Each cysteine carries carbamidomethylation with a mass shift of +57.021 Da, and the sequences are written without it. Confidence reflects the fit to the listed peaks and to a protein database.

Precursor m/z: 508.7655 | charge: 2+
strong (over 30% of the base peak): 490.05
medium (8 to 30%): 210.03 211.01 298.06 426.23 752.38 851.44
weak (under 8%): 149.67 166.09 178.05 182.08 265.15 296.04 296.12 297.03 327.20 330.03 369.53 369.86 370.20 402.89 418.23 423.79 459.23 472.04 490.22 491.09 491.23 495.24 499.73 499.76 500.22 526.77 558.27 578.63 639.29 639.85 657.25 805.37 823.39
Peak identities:
* 166.09 = y1
* 265.15 = y2
* 426.23 = b8(2+)
* 499.76 = precursor-18(2+)
* 639.29 = b6
* 752.38 = b7
* 851.44 = b8
Candidates:
1) MHGVDVIVF | 40%
2) none of these | 60%
Precursor neutral mass: 1015.516 Da

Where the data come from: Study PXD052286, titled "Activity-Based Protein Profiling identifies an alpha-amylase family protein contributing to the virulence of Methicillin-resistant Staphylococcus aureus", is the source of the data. The sample originates from Staphylococcus aureus. The sample: strain: USA300 JE2; material: cells; medium: tryptic soy agar with 100 mM MgCl2; time: 24 h growth; extract: streptavidin enrichment of probe-labelled proteins. enzyme=trypsin. Fragmentation was carried out by CID, with LTQ Orbitrap as the instrument.